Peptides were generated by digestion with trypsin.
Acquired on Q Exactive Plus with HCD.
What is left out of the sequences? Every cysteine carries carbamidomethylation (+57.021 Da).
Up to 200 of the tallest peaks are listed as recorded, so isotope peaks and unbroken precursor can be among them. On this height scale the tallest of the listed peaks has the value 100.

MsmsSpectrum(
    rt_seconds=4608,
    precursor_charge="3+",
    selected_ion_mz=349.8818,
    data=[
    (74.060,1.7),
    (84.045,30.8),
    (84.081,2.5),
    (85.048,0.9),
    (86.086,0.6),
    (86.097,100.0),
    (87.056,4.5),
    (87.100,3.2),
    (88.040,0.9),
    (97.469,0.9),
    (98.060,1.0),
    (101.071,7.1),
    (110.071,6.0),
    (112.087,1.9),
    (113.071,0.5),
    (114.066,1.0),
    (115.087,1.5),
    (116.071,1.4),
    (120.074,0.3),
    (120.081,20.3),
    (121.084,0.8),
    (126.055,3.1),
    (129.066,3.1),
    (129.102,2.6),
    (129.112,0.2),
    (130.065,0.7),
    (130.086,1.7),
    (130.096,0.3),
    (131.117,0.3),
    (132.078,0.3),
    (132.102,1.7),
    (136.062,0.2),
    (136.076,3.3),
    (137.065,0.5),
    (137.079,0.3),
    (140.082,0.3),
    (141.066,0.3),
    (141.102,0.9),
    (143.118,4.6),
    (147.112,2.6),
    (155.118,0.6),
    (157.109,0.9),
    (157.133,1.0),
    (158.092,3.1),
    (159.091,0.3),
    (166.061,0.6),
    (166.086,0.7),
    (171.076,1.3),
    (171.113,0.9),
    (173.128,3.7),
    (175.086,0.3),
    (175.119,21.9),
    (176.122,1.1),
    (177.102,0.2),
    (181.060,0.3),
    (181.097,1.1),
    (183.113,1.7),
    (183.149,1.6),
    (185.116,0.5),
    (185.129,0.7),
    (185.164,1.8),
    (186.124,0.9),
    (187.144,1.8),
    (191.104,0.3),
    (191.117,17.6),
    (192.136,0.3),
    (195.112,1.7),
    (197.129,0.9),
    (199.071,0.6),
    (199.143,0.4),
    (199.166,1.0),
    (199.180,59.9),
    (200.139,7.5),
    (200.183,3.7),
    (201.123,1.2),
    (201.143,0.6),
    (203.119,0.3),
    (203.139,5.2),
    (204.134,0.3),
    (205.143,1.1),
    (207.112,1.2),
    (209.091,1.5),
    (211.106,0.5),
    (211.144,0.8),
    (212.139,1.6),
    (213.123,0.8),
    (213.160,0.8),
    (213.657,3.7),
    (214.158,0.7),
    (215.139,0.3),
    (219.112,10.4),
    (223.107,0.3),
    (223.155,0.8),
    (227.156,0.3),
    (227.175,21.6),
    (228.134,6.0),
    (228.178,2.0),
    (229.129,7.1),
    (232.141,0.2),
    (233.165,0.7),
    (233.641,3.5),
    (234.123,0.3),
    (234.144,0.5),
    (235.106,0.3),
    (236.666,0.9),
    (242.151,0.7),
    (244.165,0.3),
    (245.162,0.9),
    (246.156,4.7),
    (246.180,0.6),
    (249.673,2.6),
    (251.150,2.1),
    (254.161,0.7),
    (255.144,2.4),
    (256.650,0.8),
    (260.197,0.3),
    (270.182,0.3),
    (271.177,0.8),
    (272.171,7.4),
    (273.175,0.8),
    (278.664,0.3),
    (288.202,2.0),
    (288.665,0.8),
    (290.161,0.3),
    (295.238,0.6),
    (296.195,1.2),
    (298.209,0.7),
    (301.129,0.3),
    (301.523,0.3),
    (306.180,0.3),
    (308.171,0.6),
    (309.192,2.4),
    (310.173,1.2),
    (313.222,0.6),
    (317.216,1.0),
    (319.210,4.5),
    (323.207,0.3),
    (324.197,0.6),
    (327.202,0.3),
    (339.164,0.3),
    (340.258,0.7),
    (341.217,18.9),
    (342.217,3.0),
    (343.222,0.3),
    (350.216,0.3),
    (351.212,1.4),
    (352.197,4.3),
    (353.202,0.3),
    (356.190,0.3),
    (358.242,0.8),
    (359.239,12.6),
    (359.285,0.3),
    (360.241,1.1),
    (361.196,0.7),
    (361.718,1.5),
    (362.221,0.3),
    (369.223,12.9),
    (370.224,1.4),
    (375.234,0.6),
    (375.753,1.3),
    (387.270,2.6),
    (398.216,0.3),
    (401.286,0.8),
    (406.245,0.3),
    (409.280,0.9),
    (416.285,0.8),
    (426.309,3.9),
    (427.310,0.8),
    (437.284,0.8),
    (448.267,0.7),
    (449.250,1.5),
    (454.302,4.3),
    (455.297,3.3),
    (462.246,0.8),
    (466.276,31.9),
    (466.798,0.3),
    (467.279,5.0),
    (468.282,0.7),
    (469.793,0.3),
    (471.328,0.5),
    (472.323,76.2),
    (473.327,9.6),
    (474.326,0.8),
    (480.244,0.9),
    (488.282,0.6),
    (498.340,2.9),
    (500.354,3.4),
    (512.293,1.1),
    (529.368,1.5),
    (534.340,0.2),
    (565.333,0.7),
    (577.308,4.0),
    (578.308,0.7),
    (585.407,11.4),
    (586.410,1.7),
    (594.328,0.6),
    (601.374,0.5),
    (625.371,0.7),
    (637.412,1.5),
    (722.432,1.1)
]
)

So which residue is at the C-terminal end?
That is arginine (R).

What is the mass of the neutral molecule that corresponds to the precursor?
Using (m/z − 1.00728) × 3, the mass is 1046.624 Da.

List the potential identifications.
LLNIQPPPR (prob. 99%)

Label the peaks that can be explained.
84.045 → imm. Q-NH3
85.048 → imm. Q-NH3 iso1
86.097 → imm. L/I
87.056 → imm. N
87.100 → imm. L/I iso1
101.071 → imm. Q
112.087 → imm. R-NH3
129.112 → imm. R
157.109 → y1-H2O
158.092 → y1-NH3
175.119 → y1
176.122 → y1 iso1
185.116 → y3^2+
195.112 → internal-PP
199.180 → a2
200.139 → internal-LN-CO
200.183 → a2 iso1
201.143 → internal-LN-CO iso1
227.175 → b2
228.134 → internal-LN
228.178 → b2 iso1
233.641 → y4^2+
234.144 → y4^2+ iso1
242.151 → internal-IQ
254.161 → y2-H2O
255.144 → y2-NH3
272.171 → y2
273.175 → y2 iso1
313.222 → a3
323.207 → b3-H2O
341.217 → b3
351.212 → y3-H2O
352.197 → y3-NH3
353.202 → y3-NH3 iso1
356.190 → internal-NIQ
369.223 → y3
370.224 → y3 iso1
426.309 → a4
427.310 → a4 iso1
448.267 → y4-H2O
449.250 → y4-NH3
454.302 → b4
466.276 → y4
467.279 → y4 iso1
468.282 → y4 iso2
565.333 → b5-NH3
577.308 → y5-NH3
578.308 → y5-NH3 iso1

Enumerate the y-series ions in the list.
y1, y2, y3 and y4.

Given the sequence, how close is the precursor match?
Error -0.1 ppm vs. calculated m/z 349.8818.